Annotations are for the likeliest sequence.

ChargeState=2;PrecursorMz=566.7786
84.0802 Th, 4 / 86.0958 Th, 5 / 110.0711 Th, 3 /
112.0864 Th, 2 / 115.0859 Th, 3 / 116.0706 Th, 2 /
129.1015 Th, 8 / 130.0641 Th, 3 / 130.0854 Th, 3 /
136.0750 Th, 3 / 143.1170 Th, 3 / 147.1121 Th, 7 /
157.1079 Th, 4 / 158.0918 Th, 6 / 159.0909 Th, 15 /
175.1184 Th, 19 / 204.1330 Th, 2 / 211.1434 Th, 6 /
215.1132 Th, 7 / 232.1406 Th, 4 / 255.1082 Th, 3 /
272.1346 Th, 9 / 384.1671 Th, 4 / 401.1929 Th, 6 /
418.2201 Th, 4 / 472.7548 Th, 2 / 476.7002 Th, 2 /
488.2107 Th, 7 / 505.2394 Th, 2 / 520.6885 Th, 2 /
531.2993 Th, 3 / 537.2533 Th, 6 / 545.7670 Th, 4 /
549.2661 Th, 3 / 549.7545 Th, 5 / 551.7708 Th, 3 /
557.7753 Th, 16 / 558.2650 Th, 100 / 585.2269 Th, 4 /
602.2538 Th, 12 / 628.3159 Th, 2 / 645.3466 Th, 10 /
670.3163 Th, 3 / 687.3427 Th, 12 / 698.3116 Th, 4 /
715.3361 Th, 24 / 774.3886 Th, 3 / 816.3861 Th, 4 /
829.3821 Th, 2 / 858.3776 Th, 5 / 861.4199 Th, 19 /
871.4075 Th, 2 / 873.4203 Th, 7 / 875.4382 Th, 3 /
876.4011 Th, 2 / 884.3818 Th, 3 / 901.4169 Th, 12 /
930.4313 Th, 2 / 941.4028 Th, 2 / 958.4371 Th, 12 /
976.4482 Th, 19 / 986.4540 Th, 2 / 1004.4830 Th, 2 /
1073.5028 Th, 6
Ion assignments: 558.2650 precursor-NH3++, 715.3361 b6, 175.1184 y1, 861.4199 y7, 976.4482 y8, 557.7753 precursor-H2O++, 159.0909 immonium W, 687.3427 a6, 602.2538 b5, 901.4169 b7, 958.4371 b8, 645.3466 y5, 272.1346 b2, 873.4203 a7, 215.1132 y2-NH3, 488.2107 b4, 401.1929 y3-NH3, 158.0918 y1-NH3, 86.0958 immonium L/I, 418.2201 y3, 698.3116 b6-NH3, 232.1406 y2, 585.2269 b5-NH3, 157.1079 y1-H2O, 531.2993 y4, 255.1082 b2-NH3, 884.3818 b7-NH3, 774.3886 y6, 112.0864 immonium R-NH3, 941.4028 b8-NH3, 628.3159 y5-NH3
First choice: RDSENLWGR (0.99)
Formula: C47H73N17O16
Error: +0.5 ppm
Intensity explained: 76%

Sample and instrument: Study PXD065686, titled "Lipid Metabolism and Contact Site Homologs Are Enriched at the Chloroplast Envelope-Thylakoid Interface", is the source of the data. Organism: Lathyrus oleraceus. Pea chloroplasts were lysed, and membranes were separated on discontinuous then continuous sucrose gradients. Fractions were TCA-precipitated, gel-loaded and digested in-gel with trypsin. Peptides were run by nano-LC-MS/MS on a CSH C18 column with an Orbitrap Eclipse and searched with Mascot. Experimental condition: material: chloroplast membrane fraction; extract: sucrose gradient membrane fraction, in-gel tryptic digest. The protease here was trypsin. MS/MS acquired on Orbitrap Eclipse.